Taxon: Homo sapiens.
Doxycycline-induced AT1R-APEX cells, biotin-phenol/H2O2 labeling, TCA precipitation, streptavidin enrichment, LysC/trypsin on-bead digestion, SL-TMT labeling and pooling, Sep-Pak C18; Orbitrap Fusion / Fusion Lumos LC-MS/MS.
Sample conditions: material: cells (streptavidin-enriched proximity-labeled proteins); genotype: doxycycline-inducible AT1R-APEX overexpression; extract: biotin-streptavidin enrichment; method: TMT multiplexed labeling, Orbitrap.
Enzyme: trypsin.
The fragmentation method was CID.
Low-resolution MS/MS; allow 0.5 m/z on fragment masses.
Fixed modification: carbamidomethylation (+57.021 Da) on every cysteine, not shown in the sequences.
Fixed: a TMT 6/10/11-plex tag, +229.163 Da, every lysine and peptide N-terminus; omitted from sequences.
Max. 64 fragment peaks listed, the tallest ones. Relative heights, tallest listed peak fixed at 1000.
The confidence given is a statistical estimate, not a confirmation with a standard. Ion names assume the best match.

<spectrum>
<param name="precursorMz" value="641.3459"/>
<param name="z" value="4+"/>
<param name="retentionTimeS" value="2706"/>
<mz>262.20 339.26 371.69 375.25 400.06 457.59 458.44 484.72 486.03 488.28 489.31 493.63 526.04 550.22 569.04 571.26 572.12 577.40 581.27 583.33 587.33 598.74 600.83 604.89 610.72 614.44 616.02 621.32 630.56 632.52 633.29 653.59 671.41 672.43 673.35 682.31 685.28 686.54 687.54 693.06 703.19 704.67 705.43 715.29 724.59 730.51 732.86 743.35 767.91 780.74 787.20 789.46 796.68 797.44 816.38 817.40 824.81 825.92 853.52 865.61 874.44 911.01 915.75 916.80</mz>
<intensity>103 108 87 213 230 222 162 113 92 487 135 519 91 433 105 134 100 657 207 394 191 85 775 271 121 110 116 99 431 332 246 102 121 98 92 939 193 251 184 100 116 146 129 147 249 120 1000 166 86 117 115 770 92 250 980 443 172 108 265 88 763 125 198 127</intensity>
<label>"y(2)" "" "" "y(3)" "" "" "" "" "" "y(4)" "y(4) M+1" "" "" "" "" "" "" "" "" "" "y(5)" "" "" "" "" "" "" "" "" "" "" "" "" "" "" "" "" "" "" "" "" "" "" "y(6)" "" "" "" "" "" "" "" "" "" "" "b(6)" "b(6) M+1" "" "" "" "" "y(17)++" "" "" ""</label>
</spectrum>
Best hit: GESLSLPGPSPPPDGTEQVIISR, very strong, 99%
Mods: only the fixed ones; Calculated monoisotopic mass: 2561.3540 Da; Precursor error: +0.2 ppm; Share of listed intensity explained: 21%; Bond coverage: 6 of 22; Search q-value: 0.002; Organism: Homo sapiens; Stretches of unproven order: G1-L6, P7-E17, S22-R23